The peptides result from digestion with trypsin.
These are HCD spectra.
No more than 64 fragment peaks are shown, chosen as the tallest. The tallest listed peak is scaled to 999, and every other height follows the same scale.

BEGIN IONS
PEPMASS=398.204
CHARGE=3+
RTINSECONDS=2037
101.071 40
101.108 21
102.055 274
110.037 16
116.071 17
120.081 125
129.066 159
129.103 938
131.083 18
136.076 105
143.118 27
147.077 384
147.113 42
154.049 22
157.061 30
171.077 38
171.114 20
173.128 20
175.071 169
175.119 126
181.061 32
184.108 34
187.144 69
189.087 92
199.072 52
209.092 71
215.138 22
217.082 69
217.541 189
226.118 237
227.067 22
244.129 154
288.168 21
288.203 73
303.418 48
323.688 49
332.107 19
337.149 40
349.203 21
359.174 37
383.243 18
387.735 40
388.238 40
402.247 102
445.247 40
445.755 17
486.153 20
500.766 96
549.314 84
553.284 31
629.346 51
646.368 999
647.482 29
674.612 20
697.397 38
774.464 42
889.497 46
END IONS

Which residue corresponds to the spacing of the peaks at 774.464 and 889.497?
With a residue mass of 115.027, aspartate (D) matches the gap of 115.033.

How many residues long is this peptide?
The peptide is 10 residues long.

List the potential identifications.
SSEDKPFNLR
Reliability: 99%
Not ruled out: none

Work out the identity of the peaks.
101.11 (imm(K)), 102.06 (imm(E)), 120.08 (imm(F)), 147.08 (a2), 157.06 (b2-H2O), 175.07 (b2), 175.12 (y1), 189.09 (int. SE-CO), 199.07 (int. SE-H2O), 217.08 (int. SE), 244.13 (int. DK), 288.20 (y2), 323.69 (y5(2+)), 332.11 (int. SED), 359.17 (int. PFN), 387.74 (y6(2+)), 388.24 (y6(2+)+i), 402.25 (y3), 445.25 (y7(2+)), 500.77 (y8-H2O(2+)), 549.31 (y4), 553.28 (y9(2+)), 629.35 (y5-NH3), 646.37 (y5), 774.46 (y6), 889.50 (y7)

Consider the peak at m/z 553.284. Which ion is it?
The ion at m/z 553.284 is y9(2+), corresponding to the last 9 residues (SEDKPFNLR), charge 2+.

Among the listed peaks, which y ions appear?
y1, y2, y3, y4, y5, y6, y7 and y9.

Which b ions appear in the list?
b2.

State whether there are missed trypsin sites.
There are none.